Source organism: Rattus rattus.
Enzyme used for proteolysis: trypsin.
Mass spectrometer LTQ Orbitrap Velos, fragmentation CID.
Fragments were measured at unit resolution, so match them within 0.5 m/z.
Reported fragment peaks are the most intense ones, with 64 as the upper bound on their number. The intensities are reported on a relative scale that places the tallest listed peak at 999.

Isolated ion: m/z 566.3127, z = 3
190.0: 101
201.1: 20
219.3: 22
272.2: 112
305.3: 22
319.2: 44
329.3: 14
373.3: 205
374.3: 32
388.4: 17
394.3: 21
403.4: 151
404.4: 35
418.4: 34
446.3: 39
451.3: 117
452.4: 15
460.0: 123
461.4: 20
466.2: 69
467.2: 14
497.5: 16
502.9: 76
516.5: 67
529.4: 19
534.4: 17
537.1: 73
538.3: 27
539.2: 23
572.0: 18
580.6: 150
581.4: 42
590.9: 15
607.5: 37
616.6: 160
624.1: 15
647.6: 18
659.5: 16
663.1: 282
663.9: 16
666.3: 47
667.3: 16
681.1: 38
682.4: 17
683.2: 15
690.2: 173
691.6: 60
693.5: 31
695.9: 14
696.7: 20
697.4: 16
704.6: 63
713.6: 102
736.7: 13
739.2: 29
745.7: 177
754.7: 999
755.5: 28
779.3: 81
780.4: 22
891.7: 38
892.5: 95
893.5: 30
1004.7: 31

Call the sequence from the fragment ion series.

The precursor's neutral mass is 1695.916 Da, given m/z 566.3127 and charge 3+.

b series, N-terminal end first, starting from the mass of a proton (1.007):
b(n) 190.0: +189.0 = unidentified residues
b(n) 319.2: +129.2 = E
b(n) 466.2: +147.0 = F
b(n) 537.1: +70.9 = A
b(n) 666.3: +129.2 = E
b(n) 779.3: +113.0 = L/I
b(n) 892.5: +113.2 = L/I
Last b ion to whole peptide (MH+, less water): 786.4 = unidentified residues

Sequence with mass gaps: {189.0}EFAELL{786.4}. Read L as L or I.

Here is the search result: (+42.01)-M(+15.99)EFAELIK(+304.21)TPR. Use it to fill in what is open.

189.0 Da is (+42.01)-M(+15.99), whose residues add up to 189.046.
786.4 Da is K(+304.21)TPR, whose residues add up to 786.502.
The whole peptide comes to 1695.917 Da, against 1695.916 measured.

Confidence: 0.99
Peak labels: {"190.0": "b1", "272.2": "y2", "319.2": "b2", "373.3": "y3", "374.3": "y3+i", "403.4": "y4²⁺", "451.3": "y5-H2O²⁺ or y5-NH3²⁺", "460.0": "y5²⁺", "466.2": "b3", "467.2": "b3+i", "516.5": "y6²⁺", "537.1": "b4", "538.3": "b4+i", "616.6": "y8²⁺", "663.1": "b8²⁺", "666.3": "b5", "667.3": "b5+i", "690.2": "y9²⁺", "704.6": "b9-H2O²⁺", "713.6": "b9²⁺", "745.7": "y10-H2O²⁺", "754.7": "y10²⁺", "779.3": "b6", "780.4": "b6+i", "892.5": "b7", "893.5": "b7+i"}